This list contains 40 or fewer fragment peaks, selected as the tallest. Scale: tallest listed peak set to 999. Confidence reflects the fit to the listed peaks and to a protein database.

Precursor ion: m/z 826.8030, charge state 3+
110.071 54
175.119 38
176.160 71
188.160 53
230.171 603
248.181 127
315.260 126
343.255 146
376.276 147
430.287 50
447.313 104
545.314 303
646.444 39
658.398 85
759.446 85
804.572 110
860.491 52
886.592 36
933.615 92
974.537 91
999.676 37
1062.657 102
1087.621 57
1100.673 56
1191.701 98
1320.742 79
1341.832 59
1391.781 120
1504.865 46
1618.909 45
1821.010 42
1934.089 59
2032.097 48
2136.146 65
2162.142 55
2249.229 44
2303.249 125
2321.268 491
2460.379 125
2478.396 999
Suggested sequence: [TMT6plex]-ISDLTTNLAEEEEK[TMT6plex]AK[TMT6plex] (very strong, 99%)
Elemental formula: C99[13C]12H187N22[15N]3O37; Error: +1.5 ppm; Bond coverage: 15 of 15; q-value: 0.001; Protein's organism: Homo sapiens; Measured neutral mass: 2477.387 Da; Order not shown by the fragments: none
Peaks accounted for: whole tag at 230.171, a1 at 315.260, b1 at 343.255, y1 at 376.276, b2 at 430.287, y2 at 447.313, b3 at 545.314, b4 at 658.398, b5 at 759.446, y3 at 804.572, b6 at 860.491, y4 at 933.615, b7 at 974.537, y5 at 1062.657, b8 at 1087.621, y6 at 1191.701, y7 at 1320.742, y8 at 1391.781, y9 at 1504.865, y10 at 1618.909, y12 at 1821.010, y13 at 1934.089, b14 at 2032.097, y15 at 2136.146, precursor at 2478.396

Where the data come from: organism=Homo sapiens. Sample conditions: material: esophageal biopsy; multiplexed: Barrett's esophagus, paired adjacent normal and non-Barrett's control biopsies. The digesting enzyme was trypsin. For these measurements the instrument was Q Exactive HF-X. Fragments with a clear isotope pattern were recalculated as singly charged ions.